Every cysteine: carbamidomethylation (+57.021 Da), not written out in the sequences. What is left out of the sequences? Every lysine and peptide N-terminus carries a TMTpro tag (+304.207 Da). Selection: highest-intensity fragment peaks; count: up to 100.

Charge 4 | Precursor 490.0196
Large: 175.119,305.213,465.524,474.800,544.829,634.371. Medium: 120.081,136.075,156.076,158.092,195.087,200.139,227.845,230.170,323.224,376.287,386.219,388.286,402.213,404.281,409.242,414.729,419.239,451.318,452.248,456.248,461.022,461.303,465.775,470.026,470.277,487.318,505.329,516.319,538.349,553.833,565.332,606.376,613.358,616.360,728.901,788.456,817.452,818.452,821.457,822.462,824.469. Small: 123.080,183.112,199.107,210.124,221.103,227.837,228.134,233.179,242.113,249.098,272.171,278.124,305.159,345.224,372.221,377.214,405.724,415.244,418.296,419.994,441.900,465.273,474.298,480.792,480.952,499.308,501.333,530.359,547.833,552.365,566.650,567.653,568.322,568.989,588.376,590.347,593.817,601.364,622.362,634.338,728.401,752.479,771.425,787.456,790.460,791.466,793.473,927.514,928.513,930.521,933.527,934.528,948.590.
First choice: VTEHGT(+79.97)PKPFR
Match confidence: almost certain, 99%
Elemental formula: C73[13C]14H140N19[15N]4O25P | Calculated mass: 1956.0479 Da | Precursor mass error: +0.7 ppm | Share of listed intensity explained: 54% | Protein match: Rho guanine nucleotide exchange factor 12 (ARHGEF12, Q9NZN5) | Protein's organism: Homo sapiens | Observed mass: 1956.049 Da
Assigned peaks:
175.12: y(1)
419.24: y(3)
210.12: y(3)^2
948.59: y(5)
474.80: y(5)^2
593.82: y(7)^2
441.90: y(8)^3
404.28: b(1)
505.33: b(2)
634.37: b(3)
771.43: b(4)
386.22: b(4)^2
414.73: b(5)^2
158.09: y(1)-NH3
305.16: y(2)-NH3
402.21: y(3)-NH3
516.32: y(6)-H3PO4^2
544.83: y(7)-H3PO4^2
613.36: y(8)-H3PO4^2
728.40: y(10)-H3PO4^2
487.32: b(2)-H2O
616.36: b(3)-H2O
405.72: b(5)-H2O^2
456.25: b(6)-H3PO4^2
376.29: a(1)
606.38: a(3)
465.52: precursor-H3PO4^4
195.09: int HG
530.36: int PK
120.08: immonium F
305.21: tag ion
465.78: precursor-H3PO4^4 M+1
728.90: y(10)-H3PO4^2 M+1

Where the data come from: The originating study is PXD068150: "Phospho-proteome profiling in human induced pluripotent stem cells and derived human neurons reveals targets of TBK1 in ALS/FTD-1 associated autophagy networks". In terms of species, the sample is from Homo sapiens. Sample details: method: TMTpro 18-plex, Orbitrap HCD MS2. Digest: trypsin. Fragmented by HCD.